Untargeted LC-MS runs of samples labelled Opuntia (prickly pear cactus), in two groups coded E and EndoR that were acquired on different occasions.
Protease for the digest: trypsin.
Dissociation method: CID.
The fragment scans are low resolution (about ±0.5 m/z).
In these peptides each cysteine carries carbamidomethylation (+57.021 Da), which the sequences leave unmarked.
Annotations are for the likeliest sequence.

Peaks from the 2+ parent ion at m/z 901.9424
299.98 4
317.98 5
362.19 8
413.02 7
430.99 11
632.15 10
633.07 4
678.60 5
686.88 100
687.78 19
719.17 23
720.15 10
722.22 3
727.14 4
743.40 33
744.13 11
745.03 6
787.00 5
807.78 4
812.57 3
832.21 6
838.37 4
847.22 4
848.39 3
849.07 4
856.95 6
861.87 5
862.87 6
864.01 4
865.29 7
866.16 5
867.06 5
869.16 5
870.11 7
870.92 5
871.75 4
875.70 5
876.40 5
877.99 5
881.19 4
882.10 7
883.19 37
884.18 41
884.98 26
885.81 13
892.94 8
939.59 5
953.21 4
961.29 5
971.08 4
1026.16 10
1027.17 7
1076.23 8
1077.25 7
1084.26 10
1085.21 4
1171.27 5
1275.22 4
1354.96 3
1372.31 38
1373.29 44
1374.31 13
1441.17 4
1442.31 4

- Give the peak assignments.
  b3-H2O 299.98, b3 317.98, y4 362.19, b4-H2O 413.02, b4 430.99, y7 632.15, y7 iso1 633.07, y14++ 686.88, y8 719.17, y8 iso1 720.15, b7 727.14, y15++ 743.40, y16++ 807.78, y9 832.21, precursor-H2O++ 892.94, b9-H2O 953.21, y10 961.29, b9 971.08, y11 1076.23, b10 1084.26, b10 iso1 1085.21, b11 1171.27, y14 1372.31

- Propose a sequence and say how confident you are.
  STELPAQDEISGNVGASK
Posterior probability: 99%

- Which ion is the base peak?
  At m/z 686.88: y14++, corresponding to the last 14 residues (PAQDEISGNVGASK), charge 2+.

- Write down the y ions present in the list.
  y4, y7, y8, y9, y10, y11, y14, y15 and y16.